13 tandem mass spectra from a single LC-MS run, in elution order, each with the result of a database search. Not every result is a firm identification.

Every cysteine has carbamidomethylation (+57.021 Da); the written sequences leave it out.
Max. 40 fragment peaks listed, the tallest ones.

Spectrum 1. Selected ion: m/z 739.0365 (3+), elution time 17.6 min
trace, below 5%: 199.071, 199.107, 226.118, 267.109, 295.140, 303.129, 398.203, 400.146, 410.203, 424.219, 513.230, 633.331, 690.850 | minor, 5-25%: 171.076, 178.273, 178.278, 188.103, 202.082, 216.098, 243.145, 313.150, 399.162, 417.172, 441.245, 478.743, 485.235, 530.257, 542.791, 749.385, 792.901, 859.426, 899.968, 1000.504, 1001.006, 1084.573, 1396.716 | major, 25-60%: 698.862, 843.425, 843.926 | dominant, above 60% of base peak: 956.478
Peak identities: y(5) at 633.331 | y(7) +PE at 859.426 | y(8) +P at 956.478 | y(8)++ at 478.743 | y(9) +K at 1084.573 | y(9)++ at 542.791 | y(12) +PTN at 1396.716 | y(12)++ at 698.862 | y(13)++ +T at 749.385 | y(14)++ +S at 792.901 | y(15)++ +T at 843.425 | y(16)++ +I at 899.968 | y(18)++ +SN at 1000.504 | b(2) +NT at 216.098 | b(3) +S at 303.129 | b(4) +N at 417.172 | b(5) +I at 530.257 | b(2)-NH3 at 199.071 | b(4)-H2O at 399.162 | b(4)-NH3 at 400.146 | b(5)-NH3 at 513.230 | a(2) at 188.103 | TP internal at 199.107 | SN internal at 202.082 | NK internal at 243.145 | PTN-H2O internal at 295.140 | PTN internal at 313.150 | PTNK internal at 441.245 | y(15)++ M+1 at 843.926 | y(18)++ M+1 at 1001.006
Putative peptide: NTSNITSTPTNKPPENSSK[Acetyl]R
Reliability: 0.85
Could also be: none
Error: +0.0 ppm | Order taken from the database: N1-T2, P9-N11, P14-E15, N16-R20

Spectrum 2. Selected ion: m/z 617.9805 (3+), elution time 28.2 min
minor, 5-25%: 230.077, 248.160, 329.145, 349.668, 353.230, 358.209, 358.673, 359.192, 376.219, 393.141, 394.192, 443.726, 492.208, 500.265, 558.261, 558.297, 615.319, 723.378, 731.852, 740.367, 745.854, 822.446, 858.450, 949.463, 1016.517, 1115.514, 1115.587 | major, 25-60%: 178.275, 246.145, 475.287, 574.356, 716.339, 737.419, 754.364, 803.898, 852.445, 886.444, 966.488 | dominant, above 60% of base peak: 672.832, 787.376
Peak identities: y(2) +VQ at 246.145 | b(9) at 1016.517 | b(10) +V at 1115.587 | b(10)++ at 558.297 | b(11)++ +N at 615.319 | b(12)++ +D at 672.832 | b(13)++ +Y at 754.364 | b(14)++ +V at 803.898 | b(13)-NH3++ at 745.854 | VND internal at 329.145 | RPV internal at 353.230 | NDY internal at 393.141 | VNDY internal at 492.208 | RPVM[Oxidation] internal at 500.265
Putative peptide: TKRPVM[Oxidation]SEAVNDYVVQ
Reliability: 0.85
Could also be: none
Error: +0.0 ppm | Specificity: one end was not made by the enzyme | Order taken from the database: T1-A9, V15-Q16

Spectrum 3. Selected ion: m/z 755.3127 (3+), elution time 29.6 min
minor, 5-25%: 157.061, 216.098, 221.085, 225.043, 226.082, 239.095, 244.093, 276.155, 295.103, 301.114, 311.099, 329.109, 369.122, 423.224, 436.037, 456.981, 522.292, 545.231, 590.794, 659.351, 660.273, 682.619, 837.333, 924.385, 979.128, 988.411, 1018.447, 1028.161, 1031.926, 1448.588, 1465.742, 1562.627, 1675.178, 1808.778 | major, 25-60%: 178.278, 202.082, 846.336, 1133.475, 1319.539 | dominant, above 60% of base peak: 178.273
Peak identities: y(2) +EK at 276.155 | y(3) +F at 423.224 | y(4) +V at 522.292 | y(5) +H at 659.351 | y(8) +DED at 1018.447 | y(9) +D at 1133.475 | y(11) +GE at 1319.539 | y(11)++ at 660.273 | y(12) +E at 1448.588 | y(13) +N at 1562.627 | y(14)++ +E at 846.336 | y(16)++ +GV at 924.385 | y(18)++ +GA at 988.411 | y(19)++ +S at 1031.926 | b(2) +SN at 202.082 | y(14)-H2O++ at 837.333 | b(4)-NH3 at 329.109 | SGA internal at 216.098 | EN-H2O internal at 226.082 | EN internal at 244.093 | NEG internal at 301.114
Putative peptide: SNSGAGVENEGEDDEDHVFEK
Reliability: 0.99
Could also be: none
Error: +0.6 ppm | Specificity: one end was not made by the enzyme | Order taken from the database: S1-N2, G4-A5, G6-V7, G11-E12, D14-D16, E20-K21

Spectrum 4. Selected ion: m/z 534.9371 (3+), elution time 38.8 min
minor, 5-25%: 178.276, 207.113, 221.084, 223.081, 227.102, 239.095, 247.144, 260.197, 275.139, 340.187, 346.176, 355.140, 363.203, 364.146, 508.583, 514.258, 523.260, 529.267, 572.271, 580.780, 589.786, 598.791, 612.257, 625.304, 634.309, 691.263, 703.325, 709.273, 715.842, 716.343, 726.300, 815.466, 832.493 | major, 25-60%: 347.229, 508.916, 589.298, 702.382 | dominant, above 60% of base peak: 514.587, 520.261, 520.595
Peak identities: no assignments
Putative peptide: none found

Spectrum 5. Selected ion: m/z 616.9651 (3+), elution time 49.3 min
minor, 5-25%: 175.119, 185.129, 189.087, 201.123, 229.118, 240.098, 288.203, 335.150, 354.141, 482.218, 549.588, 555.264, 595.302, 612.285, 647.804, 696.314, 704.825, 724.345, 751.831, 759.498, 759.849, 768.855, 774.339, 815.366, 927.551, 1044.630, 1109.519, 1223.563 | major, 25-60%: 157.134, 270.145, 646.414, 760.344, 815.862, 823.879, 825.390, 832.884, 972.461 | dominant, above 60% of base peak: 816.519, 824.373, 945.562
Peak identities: y(1) +R at 175.119 | y(2) +C at 335.150 | y(3) +F at 482.218 | y(4) +L at 595.302 | y(5) +E at 724.345 | y(6) +T at 825.390 | y(7) +F at 972.461 | y(8) +H at 1109.519 | y(8)++ at 555.264 | y(9) +N at 1223.563 | y(9)++ at 612.285 | y(10)++ +A at 647.804 | y(11)++ +N at 704.825 | y(12)++ +Q at 768.855 | y(13)++ +Q at 832.884 | b(2) +AI at 185.129 | y(11)-NH3++ at 696.314 | y(12)-H2O++ at 759.849 | y(12)-NH3++ at 760.344 | y(13)-H2O++ at 823.879 | y(13)-NH3++ at 824.373 | a(2) at 157.134
Putative peptide: AIQQNANHFTELFCR
Reliability: 0.99
Could also be: none
Error: -0.1 ppm | Specificity: one end was not made by the enzyme | Order taken from the database: A1-I2

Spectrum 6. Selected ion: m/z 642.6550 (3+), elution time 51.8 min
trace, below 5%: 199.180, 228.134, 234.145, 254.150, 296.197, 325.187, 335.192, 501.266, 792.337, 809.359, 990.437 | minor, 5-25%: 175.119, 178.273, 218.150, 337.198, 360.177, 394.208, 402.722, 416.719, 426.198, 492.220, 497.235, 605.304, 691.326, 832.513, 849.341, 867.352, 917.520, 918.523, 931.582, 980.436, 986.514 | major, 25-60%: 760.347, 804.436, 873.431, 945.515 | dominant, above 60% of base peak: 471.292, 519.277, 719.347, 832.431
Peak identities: y(1) +R at 175.119 | y(6)++ at 426.198 | y(7) +E at 980.436 | b(3) +IGG at 228.134 | b(7) at 719.347 | b(7)++ at 360.177 | b(8) +I at 832.431 | b(8)++ at 416.719 | b(9) +I at 945.515 | a(8) at 804.436 | a(9) at 917.520 | M[Oxidation]TRS internal at 492.220 | a(9) M+1 at 918.523
Putative peptide: IGGM[Oxidation]TRSIIEHKS[Phospho]FPR picked at isotope +1
Reliability: 0.60
Could also be: none

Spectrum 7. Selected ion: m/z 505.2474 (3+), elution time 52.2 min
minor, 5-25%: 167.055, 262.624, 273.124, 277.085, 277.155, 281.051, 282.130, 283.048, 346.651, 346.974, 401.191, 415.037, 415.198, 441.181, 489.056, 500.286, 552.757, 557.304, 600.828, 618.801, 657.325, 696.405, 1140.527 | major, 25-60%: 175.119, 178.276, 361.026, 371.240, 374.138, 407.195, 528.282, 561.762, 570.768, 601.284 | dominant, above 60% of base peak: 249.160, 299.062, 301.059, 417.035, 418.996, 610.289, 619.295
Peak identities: y(1) +R at 175.119 | y(3) +PV at 371.240 | y(4)++ +E[Cation:Al] at 262.624 | y(10) at 1140.527 | y(10)++ at 570.768 | y(11)++ +P at 619.295 | b(2) +YL at 277.155 | b(5) +PPG at 528.282 | y(5)-H2O++ at 282.130 | y(6)-H2O++ at 346.651 | y(10)-H2O++ at 561.762 | y(11)-H2O++ at 610.289 | a(2) at 249.160 | a(5) at 500.286 | PPGY internal at 415.198 | PPGYLE internal at 657.325
Putative peptide: YLPPGYLEGEPVR plus an aluminium ion in place of three protons (+23.958 Da), site not determined
Reliability: 0.90
Could also be: none

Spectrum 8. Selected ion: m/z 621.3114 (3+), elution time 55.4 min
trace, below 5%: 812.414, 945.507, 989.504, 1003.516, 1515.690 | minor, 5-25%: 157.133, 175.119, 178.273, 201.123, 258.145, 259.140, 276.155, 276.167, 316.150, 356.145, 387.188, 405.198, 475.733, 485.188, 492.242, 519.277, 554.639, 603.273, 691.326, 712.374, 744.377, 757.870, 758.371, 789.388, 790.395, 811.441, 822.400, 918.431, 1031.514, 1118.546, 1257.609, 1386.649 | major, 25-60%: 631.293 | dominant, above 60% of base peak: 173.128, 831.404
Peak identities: y(2) +EK at 276.155 | y(3) +E at 405.198 | y(5) +PE at 631.293 | y(5)++ at 316.150 | y(6) +L at 744.377 | y(12)++ at 757.870 | y(13)++ +F at 831.404 | b(2) +SL at 201.123 | b(8) at 989.504 | b(9) +E at 1118.546 | y(2)-H2O at 258.145 | y(3)-H2O at 387.188 | y(13)-H2O++ at 822.400 | a(2) at 173.128 | PEE internal at 356.145 | PEEE internal at 485.188 | y(12)++ M+1 at 758.371
Putative peptide: SLFERINEELPEEEK
Reliability: 0.99
Could also be: none
Error: +1.0 ppm | Specificity: one end was not made by the enzyme | Order taken from the database: S1-L2, E4-E8, P11-E12, E14-K15

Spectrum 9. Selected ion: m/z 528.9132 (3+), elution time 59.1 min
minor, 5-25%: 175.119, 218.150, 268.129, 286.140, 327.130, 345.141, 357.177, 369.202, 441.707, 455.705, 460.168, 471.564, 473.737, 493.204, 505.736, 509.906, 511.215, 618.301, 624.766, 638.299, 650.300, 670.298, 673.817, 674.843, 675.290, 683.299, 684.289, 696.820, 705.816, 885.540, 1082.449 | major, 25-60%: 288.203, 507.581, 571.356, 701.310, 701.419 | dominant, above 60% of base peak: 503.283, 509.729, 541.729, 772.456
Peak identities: no assignments
Putative peptide: no peptide assigned

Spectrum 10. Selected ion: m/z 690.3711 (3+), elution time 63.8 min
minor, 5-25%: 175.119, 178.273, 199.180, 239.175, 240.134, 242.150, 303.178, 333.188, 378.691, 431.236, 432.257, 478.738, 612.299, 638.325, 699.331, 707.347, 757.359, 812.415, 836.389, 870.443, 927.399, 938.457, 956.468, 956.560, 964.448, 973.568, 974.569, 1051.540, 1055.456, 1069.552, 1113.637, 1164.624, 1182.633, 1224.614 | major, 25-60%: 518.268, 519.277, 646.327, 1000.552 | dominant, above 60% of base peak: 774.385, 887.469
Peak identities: y(1) +R at 175.119 | y(2) +Q at 303.178 | y(3) +Q at 431.236 | y(4) +S at 518.268 | y(5) +Q at 646.327 | y(6) +Q at 774.385 | y(7) +I at 887.469 | y(8) +I at 1000.552 | y(9) +I at 1113.637 | b(3) +AS[Dehydrated]V at 240.134 | b(10) at 956.468 | b(10)++ at 478.738 | b(11) +I at 1069.552 | b(12) +I at 1182.633 | y(6)-NH3 at 757.359 | y(6)-H2O++ at 378.691 | y(7)-NH3 at 870.443 | b(10)-H2O at 938.457 | b(11)-H2O at 1051.540 | b(12)-H2O at 1164.624 | IQ internal at 242.150
Putative peptide: AS[Dehydrated]VSKEGSIDIIIQQSQQR
Reliability: 0.25
Could also be: ASVSKEGSID[Dehydrated]IIIQQSQQR (confidence 0.20); ASVS[Dehydrated]KEGSIDIIIQQSQQR (confidence 0.15); ASVSKEGS[Dehydrated]IDIIIQQSQQR (confidence 0.15)
The doubt is over which residue is modified.

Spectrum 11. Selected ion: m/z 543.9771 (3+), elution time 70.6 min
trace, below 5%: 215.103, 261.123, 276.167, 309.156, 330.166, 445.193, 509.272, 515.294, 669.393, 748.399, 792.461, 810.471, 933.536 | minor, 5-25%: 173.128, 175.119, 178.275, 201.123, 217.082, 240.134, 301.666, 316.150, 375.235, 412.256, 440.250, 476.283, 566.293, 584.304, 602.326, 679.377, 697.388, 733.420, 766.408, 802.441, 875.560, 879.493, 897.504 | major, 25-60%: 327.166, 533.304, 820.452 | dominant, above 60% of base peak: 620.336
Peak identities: no assignments
Putative peptide: not identified

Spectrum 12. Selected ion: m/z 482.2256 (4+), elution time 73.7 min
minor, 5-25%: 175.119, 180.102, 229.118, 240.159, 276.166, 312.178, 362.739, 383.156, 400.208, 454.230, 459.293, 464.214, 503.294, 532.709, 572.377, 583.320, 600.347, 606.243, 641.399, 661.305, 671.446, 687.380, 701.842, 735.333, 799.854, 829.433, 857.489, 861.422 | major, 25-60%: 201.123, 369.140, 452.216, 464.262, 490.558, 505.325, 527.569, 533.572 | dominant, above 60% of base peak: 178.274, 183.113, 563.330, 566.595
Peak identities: y(1) +R at 175.119 | y(2) +T at 276.166 | y(4) +NL at 503.294 | y(5) +P at 600.347 | y(12)++ at 735.333 | y(13)++ +E at 799.854 | b(2) +EV at 229.118 | y(5)-NH3 at 583.320 | a(2) at 201.123
Putative peptide: EVVEDETELFPPNLTR with a calcium ion in place of two protons (+37.947 Da); the site is not settled
Reliability: 0.40
Could also be: none

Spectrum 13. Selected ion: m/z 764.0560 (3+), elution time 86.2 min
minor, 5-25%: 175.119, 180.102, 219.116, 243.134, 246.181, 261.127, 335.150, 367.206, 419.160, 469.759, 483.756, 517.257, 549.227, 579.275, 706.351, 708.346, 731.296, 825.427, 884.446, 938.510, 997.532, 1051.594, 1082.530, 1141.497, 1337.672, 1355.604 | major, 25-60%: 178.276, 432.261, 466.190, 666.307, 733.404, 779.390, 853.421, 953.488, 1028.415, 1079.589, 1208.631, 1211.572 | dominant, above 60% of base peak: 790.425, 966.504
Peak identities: y(2) +VK at 246.181 | y(3) +W at 432.261 | y(6) +PGF at 733.404 | y(6)++ at 367.206 | y(7) +G at 790.425 | y(8) +Y at 953.488 | y(9) +E at 1082.530 | y(10) +E at 1211.572 | b(5) at 706.351 | b(6) +F at 853.421 | b(7) +L at 966.504 | b(7)++ at 483.756 | b(8) +L at 1079.589 | b(9) +E at 1208.631 | b(10) +E at 1337.672 | b(12)++ +YG at 779.390 | a(6) at 825.427 | a(7) at 938.510 | a(8) at 1051.594 | LE internal at 243.134
Putative peptide: SRK[Acetyl]EYFLLEEYGPGFWVK
Reliability: 0.90
Could also be: none
Error: -0.4 ppm | Order taken from the database: S1-Y5, P13-F15, V17-K18

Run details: The material is from Saccharomyces cerevisiae. Crosslinking mass spectrometry was used to check the 3D organisation of the phosphorylated MCM2-7 double hexamer bound to Sld3-Sld7, especially the flexible Sld3/7 regions, in support of cryo-EM models. A single BS3-crosslinked preparation was digested and fractionated by size exclusion chromatography, and each fraction was analysed by LC-MS/MS, with some fractions injected twice. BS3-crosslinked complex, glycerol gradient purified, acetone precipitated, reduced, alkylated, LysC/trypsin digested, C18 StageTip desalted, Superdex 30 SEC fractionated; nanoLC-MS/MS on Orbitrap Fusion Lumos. Sample conditions: run type: fraction series; material: purified MCM2-7 double hexamer-Sld3/Sld7 protein complex; treatment: BS3 crosslinking; dose: 5 mM BS3; extract: tryptic peptides, size exclusion enriched crosslinked peptides; fraction: SEC fraction 10. The protease here was trypsin. Mass spectrometer: Orbitrap Fusion Lumos.